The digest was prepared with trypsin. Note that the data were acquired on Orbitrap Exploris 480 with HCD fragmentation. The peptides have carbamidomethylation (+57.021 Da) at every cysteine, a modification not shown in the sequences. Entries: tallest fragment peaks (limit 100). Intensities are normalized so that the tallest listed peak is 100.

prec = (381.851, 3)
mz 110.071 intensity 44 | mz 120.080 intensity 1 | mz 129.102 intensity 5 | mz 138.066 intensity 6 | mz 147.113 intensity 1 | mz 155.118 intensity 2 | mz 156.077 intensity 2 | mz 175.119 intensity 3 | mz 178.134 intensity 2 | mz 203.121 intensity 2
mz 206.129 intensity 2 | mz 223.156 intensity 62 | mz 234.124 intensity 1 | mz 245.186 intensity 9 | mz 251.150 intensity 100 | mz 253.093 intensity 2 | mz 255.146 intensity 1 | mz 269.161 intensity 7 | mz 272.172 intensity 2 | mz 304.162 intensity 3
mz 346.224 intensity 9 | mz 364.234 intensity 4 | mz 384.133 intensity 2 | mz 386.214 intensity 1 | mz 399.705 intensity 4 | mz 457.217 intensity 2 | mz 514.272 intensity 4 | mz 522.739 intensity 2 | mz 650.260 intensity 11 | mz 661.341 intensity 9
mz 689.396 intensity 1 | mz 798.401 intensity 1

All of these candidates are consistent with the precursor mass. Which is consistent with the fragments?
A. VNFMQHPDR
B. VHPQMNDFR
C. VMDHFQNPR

It's C: VMDHFQNPR. Matched b and y fragment ions: 2 for A, 2 for B and 9 for C.

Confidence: very high, 99%
Interpreted peaks: y_1 +R 175.119, y_2 +P 272.172, y_3 +N 386.214, y_4 +Q 514.272, y_5 +F 661.341, y_6 +H 798.401, y_6++ 399.705, y_7++ +D 457.217, y_8++ +M 522.739, y_2-NH3 255.146, a_2 203.121, internal MDH 384.133, imm(H) 110.071, imm(F) 120.080